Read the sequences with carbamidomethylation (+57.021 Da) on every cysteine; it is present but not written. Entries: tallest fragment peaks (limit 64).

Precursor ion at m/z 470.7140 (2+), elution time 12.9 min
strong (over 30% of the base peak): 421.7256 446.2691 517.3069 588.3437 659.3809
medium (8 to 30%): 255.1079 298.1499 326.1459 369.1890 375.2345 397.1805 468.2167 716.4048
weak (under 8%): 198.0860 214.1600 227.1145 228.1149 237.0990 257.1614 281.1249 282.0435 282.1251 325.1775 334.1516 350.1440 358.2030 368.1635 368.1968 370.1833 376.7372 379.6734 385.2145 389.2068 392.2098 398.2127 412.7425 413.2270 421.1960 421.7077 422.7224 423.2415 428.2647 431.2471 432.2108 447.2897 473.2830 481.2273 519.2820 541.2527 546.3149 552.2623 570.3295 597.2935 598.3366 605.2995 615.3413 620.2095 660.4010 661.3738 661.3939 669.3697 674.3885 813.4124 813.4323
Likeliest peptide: GS(+79.97)GAAAATVR
Confidence in the match: 99%
Modified residues: phosphorylation on S2
Elemental formula: C34H62N13O16P
Theoretical neutral mass: 939.4175 Da
Error: -4.3 ppm
Cleavages seen: 6 of 9
Organism: Homo sapiens
Precursor neutral mass: 939.413 Da
Stretches of unproven order: G1-S2, T8-R10
Peak annotations:
y6 588.3437
y5 517.3069
y4 446.2691
precursor-H3PO4^2+ 421.7256
y7 659.3809
b5-H3PO4 326.1459
b4-H3PO4 255.1079
y3 375.2345
y8 716.4048
b6-H3PO4 397.1805
b7-H3PO4 468.2167
y6-H2O 570.3295
y4-H2O 428.2647
y2-NH3 257.1614
y3-NH3 358.2030
b3 282.0435

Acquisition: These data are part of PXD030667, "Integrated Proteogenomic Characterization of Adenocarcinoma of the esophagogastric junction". The sample derives from Homo sapiens. Cleavage enzyme: trypsin. Which instrument? autoflex.